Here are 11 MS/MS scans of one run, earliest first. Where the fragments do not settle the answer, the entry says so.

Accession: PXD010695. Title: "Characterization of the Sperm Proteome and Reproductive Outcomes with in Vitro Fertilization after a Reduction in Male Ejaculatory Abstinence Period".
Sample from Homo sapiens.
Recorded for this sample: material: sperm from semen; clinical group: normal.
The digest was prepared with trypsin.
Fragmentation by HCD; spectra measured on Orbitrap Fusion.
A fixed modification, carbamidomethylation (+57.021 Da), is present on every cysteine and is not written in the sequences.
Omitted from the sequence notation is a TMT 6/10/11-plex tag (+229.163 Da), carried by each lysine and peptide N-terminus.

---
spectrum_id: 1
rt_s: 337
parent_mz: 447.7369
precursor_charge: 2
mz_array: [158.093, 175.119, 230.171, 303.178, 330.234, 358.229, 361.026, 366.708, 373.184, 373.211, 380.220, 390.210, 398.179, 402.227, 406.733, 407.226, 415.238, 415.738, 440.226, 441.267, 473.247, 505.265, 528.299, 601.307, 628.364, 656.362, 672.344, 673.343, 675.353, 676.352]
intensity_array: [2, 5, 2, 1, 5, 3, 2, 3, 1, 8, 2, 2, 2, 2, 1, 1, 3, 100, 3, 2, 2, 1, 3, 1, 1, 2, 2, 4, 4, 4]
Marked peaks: y1 +R at 175.119; y3 +GA at 303.178; y4 +S at 390.210; b2 +AG at 358.229; b3 +M[Oxidation] at 505.265; y1-NH3 at 158.093; y4-NH3 at 373.184; y5-CH4SO at 473.247; b3-CH4SO at 441.267; b4-CH4SO at 528.299; b6-CH4SO at 656.362; a2 at 330.234; precursor-CH4SO^2 at 415.738; whole tag at 230.171
Peptide candidates:
#1 AGM[Oxidation]SGAR, 65%

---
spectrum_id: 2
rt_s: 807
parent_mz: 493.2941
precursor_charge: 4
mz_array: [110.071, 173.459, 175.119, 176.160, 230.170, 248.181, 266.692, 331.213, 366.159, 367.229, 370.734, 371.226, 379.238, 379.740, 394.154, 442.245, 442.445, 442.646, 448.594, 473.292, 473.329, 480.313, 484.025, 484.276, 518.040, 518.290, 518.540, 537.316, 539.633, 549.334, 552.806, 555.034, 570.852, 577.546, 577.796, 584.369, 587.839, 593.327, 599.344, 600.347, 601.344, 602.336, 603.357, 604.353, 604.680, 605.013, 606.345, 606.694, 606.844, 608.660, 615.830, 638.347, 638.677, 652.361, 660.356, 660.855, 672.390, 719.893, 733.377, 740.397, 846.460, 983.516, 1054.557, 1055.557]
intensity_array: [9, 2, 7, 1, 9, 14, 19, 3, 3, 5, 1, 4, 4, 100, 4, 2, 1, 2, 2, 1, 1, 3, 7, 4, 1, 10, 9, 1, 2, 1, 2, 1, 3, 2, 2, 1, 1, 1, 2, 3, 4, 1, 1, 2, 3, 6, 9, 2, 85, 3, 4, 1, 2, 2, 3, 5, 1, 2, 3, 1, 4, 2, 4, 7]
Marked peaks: y1 +R at 175.119; y2^2 +K at 266.692; y3^2 +E at 331.213; y4^2 +P at 379.740; b1 +H at 367.229; b2 +L at 480.313; b4 +ME at 740.397; b5^2 +K at 549.334; b6^2 +D at 606.844; b8^2 +PE at 719.893; b9^3 +K at 599.344; y4-H2O^2 at 370.734; y4-NH3^2 at 371.226; internal-KD at 473.292; internal-EKD at 602.336; internal-MEKD at 733.377; H immonium at 110.071; whole tag at 230.170
Peptide candidates:
#1 HLMEKDPEKR, 99%

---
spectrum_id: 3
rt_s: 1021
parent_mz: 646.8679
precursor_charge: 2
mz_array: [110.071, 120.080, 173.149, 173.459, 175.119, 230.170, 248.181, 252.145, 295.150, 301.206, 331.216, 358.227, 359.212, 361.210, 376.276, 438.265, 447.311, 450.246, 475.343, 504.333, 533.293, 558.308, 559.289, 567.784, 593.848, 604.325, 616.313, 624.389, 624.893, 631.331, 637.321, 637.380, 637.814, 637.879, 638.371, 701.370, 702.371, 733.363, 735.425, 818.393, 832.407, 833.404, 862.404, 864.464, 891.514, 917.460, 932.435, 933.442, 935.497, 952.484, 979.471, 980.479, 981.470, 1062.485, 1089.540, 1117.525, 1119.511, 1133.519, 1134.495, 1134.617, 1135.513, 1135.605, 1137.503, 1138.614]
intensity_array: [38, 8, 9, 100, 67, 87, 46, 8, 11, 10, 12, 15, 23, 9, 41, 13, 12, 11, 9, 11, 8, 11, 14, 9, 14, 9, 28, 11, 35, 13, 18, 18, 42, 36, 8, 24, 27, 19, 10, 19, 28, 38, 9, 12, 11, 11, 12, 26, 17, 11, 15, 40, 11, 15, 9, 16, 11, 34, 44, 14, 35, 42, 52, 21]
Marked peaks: y1 +K at 376.276; y2 +V at 475.343; y4 +ME at 735.425; y5 +E at 864.464; y6 +A at 935.497; b1 +Q at 358.227; b3 +AE at 558.308; b5 +ME at 818.393; b6 +V at 917.460; y4-H2O^2 at 359.212; whole tag at 230.170
Peptide candidates:
#1 QAEMEVK, 90%
Apparently also in the isolation window: EAEAAMFHR, 2+, precursor 645.83. Ions: y1 at 175.119; b3 at 559.289; b6 at 832.407; y8 at 932.435; b7 at 979.471

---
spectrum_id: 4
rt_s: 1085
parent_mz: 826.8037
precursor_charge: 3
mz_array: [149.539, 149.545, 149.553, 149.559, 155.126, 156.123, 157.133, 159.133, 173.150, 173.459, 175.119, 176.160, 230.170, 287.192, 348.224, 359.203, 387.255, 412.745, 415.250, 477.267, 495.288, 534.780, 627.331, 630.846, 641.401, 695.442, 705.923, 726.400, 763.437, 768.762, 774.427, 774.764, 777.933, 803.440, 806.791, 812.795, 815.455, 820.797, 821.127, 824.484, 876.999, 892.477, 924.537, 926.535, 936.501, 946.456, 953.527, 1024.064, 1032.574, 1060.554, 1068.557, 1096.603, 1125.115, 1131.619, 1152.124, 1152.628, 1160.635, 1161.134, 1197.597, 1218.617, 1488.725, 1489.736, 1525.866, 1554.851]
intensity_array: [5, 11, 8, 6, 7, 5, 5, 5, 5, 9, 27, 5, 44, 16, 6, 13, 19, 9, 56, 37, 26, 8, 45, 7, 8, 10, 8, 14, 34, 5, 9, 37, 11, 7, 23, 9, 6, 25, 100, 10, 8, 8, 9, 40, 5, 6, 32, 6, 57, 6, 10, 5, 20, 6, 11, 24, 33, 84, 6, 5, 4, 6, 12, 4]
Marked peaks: y1 +R at 175.119; y3 +YK at 695.442; y3^2 at 348.224; y4 +E at 824.484; y4^2 at 412.745; y5 +E at 953.527; y5^2 at 477.267; y6 +D at 1068.557; y6^2 at 534.780; y7 +E at 1197.597; y8 +K at 1554.851; y8^2 at 777.933; y10^2 +VV at 876.999; y11^2 +V at 926.535; y13^2 +PD at 1032.574; y14^2 +Q at 1096.603; b1 +G at 287.192; b2 +Q at 415.250; b4 +PD at 627.331; b5 +V at 726.400; b7 +VV at 924.537; b8^2 +K at 641.401; b9^2 +E at 705.923; b10 +D at 1525.866; b10^2 at 763.437; b12^2 +EE at 892.477; y5-NH3 at 936.501; y13-NH3^2 at 1024.064; a2 at 387.255; precursor-H2O^3 at 820.797; precursor-NH3^3 at 821.127; whole tag at 230.170
Peptide candidates:
#1 GQPDVVVKEDEEYKR, 90%

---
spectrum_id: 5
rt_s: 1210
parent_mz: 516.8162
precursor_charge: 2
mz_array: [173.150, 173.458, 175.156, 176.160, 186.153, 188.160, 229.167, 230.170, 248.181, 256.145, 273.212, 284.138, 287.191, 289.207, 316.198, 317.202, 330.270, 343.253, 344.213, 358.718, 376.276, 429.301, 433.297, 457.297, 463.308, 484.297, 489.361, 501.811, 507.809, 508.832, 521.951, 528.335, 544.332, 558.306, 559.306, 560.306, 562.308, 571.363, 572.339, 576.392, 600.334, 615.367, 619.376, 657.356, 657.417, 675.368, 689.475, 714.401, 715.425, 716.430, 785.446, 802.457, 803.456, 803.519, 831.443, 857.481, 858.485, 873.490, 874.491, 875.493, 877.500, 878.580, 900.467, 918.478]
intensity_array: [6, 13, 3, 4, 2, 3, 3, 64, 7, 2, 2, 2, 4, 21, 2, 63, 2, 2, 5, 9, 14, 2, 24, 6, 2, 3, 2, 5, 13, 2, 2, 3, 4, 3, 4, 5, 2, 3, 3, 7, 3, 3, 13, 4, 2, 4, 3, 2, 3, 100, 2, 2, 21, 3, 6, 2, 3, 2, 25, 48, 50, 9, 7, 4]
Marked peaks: no assignments
Peptide candidates: none found

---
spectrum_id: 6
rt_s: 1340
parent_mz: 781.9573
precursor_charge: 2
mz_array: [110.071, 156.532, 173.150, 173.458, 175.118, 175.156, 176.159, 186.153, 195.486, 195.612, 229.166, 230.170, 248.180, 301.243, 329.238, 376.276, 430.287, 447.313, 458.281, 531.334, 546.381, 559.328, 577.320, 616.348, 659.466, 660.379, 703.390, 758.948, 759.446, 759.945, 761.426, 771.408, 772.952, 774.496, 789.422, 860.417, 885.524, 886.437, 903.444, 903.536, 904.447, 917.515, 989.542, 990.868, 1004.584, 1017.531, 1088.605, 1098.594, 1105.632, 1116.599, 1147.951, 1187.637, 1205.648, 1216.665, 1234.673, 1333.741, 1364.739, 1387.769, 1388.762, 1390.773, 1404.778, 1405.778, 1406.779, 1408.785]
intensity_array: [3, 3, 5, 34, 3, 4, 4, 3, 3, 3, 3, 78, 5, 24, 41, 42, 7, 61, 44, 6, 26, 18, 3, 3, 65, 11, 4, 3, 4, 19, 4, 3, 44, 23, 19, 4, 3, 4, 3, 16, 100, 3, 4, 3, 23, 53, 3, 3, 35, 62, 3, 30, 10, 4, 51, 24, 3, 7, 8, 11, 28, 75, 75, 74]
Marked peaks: y1 +K at 376.276; y2 +A at 447.313; y3 +V at 546.381; y4 +L at 659.466; y5 +D at 774.496; y6 +E at 903.536; y7 +T at 1004.584; y8 +T at 1105.632; y9 +E at 1234.673; b1 +V at 329.238; b2 +E at 458.281; b3 +T at 559.328; b4 +T at 660.379; b5 +E at 789.422; b6 +D at 904.447; b7 +L at 1017.531; b8 +V at 1116.599; b9 +A at 1187.637; y6-H2O at 885.524; y8-NH3 at 1088.605; y9-H2O at 1216.665; b5-H2O at 771.408; b6-H2O at 886.437; b8-H2O at 1098.594; a1 at 301.243; a2 at 430.287; a3 at 531.334; a5 at 761.426; a7 at 989.542; precursor-H2O^2 at 772.952; whole tag at 230.170
Peptide candidates:
#1 VETTEDLVAK, 99%

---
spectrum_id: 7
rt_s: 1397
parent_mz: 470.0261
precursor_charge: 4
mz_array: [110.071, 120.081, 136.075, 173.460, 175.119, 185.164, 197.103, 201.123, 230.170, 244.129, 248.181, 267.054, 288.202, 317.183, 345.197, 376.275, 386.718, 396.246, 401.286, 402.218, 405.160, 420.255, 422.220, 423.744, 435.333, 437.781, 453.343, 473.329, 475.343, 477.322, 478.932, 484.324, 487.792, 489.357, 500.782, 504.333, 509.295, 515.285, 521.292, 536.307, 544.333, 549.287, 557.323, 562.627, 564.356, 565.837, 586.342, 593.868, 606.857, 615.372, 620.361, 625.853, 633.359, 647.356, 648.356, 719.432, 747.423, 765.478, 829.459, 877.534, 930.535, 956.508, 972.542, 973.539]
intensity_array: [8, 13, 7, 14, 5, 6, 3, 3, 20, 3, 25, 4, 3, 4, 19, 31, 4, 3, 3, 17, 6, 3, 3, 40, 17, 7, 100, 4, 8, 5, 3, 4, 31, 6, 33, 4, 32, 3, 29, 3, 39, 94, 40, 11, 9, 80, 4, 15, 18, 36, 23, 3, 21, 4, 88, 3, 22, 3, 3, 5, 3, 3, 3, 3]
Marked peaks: no assignments
Peptide candidates: no reliable match

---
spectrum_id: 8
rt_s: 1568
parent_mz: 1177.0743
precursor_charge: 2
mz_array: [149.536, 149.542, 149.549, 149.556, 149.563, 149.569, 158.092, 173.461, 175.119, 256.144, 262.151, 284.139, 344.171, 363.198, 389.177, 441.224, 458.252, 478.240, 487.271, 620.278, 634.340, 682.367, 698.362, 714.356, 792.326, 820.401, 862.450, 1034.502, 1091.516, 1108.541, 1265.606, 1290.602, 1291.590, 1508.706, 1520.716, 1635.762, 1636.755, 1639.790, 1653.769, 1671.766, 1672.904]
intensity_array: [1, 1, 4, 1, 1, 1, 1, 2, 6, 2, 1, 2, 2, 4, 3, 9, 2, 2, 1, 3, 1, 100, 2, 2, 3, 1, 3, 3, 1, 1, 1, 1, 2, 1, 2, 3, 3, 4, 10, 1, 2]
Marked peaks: no assignments
Peptide candidates: not identified

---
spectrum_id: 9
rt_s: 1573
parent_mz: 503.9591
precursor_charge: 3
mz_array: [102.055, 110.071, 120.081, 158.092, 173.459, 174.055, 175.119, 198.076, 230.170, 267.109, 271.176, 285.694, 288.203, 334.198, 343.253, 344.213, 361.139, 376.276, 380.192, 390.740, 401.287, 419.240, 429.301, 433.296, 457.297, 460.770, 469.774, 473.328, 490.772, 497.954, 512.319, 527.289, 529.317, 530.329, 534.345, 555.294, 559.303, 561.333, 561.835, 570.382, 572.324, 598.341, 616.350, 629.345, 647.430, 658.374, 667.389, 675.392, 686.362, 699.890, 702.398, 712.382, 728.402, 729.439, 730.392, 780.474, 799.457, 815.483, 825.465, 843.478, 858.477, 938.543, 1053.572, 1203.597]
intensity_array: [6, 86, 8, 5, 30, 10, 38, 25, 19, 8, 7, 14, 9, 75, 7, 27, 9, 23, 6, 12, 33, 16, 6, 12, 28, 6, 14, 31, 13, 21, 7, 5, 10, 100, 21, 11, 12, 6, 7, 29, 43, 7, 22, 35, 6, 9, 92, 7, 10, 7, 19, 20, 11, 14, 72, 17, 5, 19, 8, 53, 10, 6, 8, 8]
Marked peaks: no assignments
Peptide candidates: unassigned

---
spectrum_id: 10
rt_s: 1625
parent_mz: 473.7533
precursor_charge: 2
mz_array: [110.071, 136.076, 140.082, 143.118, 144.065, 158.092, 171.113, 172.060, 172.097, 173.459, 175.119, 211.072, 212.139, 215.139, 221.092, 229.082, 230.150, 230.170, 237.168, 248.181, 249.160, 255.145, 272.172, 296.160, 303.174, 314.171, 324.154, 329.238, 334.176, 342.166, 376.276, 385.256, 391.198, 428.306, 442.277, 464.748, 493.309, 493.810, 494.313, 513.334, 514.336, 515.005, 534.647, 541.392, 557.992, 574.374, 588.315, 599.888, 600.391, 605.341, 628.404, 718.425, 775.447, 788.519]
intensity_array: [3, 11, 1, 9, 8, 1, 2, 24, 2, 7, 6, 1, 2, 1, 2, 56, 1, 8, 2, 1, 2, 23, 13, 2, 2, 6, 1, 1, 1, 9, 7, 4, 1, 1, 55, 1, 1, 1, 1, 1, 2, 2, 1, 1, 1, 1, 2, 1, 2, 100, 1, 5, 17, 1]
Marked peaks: no assignments
Peptide candidates: no reliable match

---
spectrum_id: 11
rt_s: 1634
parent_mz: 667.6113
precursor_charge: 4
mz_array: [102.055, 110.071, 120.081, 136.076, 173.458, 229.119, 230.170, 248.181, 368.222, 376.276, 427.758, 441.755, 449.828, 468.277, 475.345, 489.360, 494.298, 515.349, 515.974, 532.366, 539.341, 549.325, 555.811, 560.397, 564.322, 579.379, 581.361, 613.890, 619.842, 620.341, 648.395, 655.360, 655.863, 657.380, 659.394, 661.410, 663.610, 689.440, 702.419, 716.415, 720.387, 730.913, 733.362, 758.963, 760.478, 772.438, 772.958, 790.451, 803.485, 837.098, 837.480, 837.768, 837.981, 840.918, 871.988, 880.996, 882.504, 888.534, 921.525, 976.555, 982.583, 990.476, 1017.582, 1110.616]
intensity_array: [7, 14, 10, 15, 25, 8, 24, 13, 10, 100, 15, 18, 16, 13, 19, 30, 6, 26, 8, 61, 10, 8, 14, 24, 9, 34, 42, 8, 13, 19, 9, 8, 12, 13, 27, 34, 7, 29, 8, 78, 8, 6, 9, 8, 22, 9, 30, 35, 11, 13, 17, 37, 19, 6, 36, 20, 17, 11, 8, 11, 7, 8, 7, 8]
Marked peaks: no assignments
Peptide candidates: unknown